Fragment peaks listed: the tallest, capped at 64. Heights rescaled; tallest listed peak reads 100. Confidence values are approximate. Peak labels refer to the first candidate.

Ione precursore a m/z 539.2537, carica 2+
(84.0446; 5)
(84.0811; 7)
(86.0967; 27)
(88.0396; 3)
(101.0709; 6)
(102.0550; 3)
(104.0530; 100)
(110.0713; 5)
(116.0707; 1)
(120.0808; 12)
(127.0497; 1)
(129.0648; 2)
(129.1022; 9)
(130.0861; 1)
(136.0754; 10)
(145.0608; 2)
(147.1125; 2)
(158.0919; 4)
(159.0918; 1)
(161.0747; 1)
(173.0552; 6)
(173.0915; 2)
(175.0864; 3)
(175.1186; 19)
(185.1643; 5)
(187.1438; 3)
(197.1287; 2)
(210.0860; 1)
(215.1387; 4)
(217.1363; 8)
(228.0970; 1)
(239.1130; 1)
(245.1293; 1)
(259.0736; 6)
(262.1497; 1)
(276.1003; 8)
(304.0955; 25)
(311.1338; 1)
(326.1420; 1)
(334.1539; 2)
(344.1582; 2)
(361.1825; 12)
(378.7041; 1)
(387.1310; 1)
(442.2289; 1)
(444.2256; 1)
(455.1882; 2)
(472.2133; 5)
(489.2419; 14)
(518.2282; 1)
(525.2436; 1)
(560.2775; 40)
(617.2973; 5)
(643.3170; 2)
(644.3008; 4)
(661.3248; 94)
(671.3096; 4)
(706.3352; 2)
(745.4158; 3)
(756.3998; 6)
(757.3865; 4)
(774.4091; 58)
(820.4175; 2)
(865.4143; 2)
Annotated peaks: [(175.1186, "y(1) +R"), (361.1825, "y(3) +GE"), (489.2419, "y(4) +Q"), (560.2775, "y(5) +A"), (661.3248, "y(6) +T"), (774.4091, "y(7) +L"), (173.0552, "b(2) +GD"), (304.0955, "b(3) +M"), (518.2282, "b(5) +LT"), (158.0919, "y(1)-NH3"), (344.1582, "y(3)-NH3"), (472.2133, "y(4)-NH3"), (643.3170, "y(6)-H2O"), (644.3008, "y(6)-NH3"), (756.3998, "y(7)-H2O"), (757.3865, "y(7)-NH3"), (378.7041, "y(7)-H2O 2+"), (444.2256, "y(8)-H2O 2+"), (145.0608, "a(2)"), (276.1003, "a(3)"), (173.0915, "int(TA)"), (187.1438, "int(LT-CO)"), (197.1287, "int(LT-H2O)"), (215.1387, "int(LT)"), (217.1363, "int(ML-CO)"), (245.1293, "int(ML)"), (84.0446, "immonium E-H2O"), (86.0967, "immonium L/I"), (88.0396, "immonium D"), (101.0709, "immonium Q"), (102.0550, "immonium E"), (104.0530, "immonium M")]
Proposed peptide: GDMLTAQGER
How sure: 85%
Alternative assignments: DGMLTAQGER, 5%
Mods: none | Theoretical neutral mass: 1076.4921 Da | Precursor error: +0.7 ppm | Intensity explained: 83% | Bonds covered: 7 of 9 | Order taken from the database: G1-D2, G8-E9

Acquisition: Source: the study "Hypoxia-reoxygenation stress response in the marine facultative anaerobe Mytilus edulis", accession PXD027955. Organism(s): Mytilus edulis. Conditions of this sample: material: digestive gland mitochondria; extract: phosphoprotein enrichment; treatment: hypoxia-reoxygenation (10 min anoxia, 15 min reoxygenation). Digestion protease: trypsin. Data acquired on Q Exactive.